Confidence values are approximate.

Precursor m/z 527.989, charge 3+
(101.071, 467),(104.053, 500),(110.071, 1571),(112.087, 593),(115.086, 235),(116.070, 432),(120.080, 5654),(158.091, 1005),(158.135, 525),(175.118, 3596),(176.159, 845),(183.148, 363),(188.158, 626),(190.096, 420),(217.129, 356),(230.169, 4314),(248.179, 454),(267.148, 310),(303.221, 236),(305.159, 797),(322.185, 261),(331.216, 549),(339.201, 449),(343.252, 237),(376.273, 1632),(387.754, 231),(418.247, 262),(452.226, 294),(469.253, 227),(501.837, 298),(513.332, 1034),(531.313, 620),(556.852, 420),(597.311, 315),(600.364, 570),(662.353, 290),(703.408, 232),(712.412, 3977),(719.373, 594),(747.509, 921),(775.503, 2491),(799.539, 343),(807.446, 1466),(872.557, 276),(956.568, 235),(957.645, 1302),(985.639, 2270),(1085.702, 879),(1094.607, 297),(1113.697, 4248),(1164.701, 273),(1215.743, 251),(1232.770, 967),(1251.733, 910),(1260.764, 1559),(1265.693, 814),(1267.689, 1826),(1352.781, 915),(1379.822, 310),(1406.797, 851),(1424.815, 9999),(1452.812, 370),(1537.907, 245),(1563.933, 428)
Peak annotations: immonium Q at 101.071 | immonium R-NH3 at 112.087 | immonium F at 120.080 | y1-NH3 at 158.091 | y1 at 175.118 | cleaved tag at 230.169 | a1 at 303.221 | y2-NH3 at 305.159 | y2 at 322.185 | b1 at 331.216 | int PIQ at 339.201 | b2 at 418.247 | y3-NH3 at 452.226 | y3 at 469.253 | y4 at 597.311 | a3 at 747.509 | b3 at 775.503 | y6 at 807.446 | b4 at 872.557 | a5 at 957.645 | b5 at 985.639 | a6 at 1085.702 | b6 at 1113.697 | y7 at 1164.701 | a7 at 1232.770 | y8 at 1251.733 | b7 at 1260.764
Assignment: (+229.16)-TSK(+229.16)PIQFFR, probability 99%
Molecular formula: C69[13C]8H122N16[15N]2O17
Monoisotopic mass: 1580.9444 Da
Backbone bonds with an ion: 8 of 8
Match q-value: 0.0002
Source protein: ZP domain-containing protein (NEMVEDRAFT_v1g204835, A7S0C8)
Species: Nematostella vectensis
Measured neutral mass: 1580.945 Da

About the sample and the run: The origin of the sample is Nematostella vectensis. Digested with trypsin. Analysis was carried out on Q Exactive.